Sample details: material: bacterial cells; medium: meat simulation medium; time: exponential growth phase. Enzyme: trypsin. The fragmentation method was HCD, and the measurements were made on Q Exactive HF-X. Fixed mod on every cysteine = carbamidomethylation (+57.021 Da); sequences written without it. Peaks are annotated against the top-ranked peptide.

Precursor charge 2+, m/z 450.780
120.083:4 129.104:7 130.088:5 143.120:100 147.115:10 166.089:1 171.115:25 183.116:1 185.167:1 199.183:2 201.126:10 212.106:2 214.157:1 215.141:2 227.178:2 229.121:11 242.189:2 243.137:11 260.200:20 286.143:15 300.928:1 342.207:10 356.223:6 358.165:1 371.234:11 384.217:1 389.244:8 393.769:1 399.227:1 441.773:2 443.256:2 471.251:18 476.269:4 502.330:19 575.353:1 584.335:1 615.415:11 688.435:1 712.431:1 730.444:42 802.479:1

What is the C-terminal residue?
Lysine (K)

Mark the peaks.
{"y1 +K": 147.115, "y2 +I": 260.200, "y3 +E": 389.244, "y4 +I": 502.330, "y5 +I": 615.415, "y6 +D": 730.444, "b2 +GL": 171.115, "b3 +D": 286.143, "b4 +I": 399.227, "y1-H2O": 129.104, "y1-NH3": 130.088, "y2-H2O": 242.189, "y3-H2O": 371.234, "y6-H2O": 712.431, "a2": 143.120, "p-H2O^2": 441.773, "internal-II-CO": 199.183, "internal-LD-CO": 201.126, "internal-IE-CO": 215.141, "internal-II": 227.178, "internal-LD": 229.121, "internal-IE": 243.137, "internal-LDI": 342.207, "internal-IIE": 356.223, "internal-DIIE": 471.251}

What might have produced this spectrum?
GLDIIEIK (confidence 0.99)

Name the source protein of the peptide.
2-succinyl-5-enolpyruvyl-6-hydroxy-3-cyclohexene-1-carboxylate synthase (menD, A0A7Z8CZF7, Carnobacterium divergens), residues 546 to 553; it is shared, with other genes numbering 1.

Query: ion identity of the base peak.
At m/z 143.120 the ion is a2, which denotes the first 2 residues (GL), charge 1+, minus CO.

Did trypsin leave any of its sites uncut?
None present.

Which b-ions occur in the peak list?
b2, b3 and b4.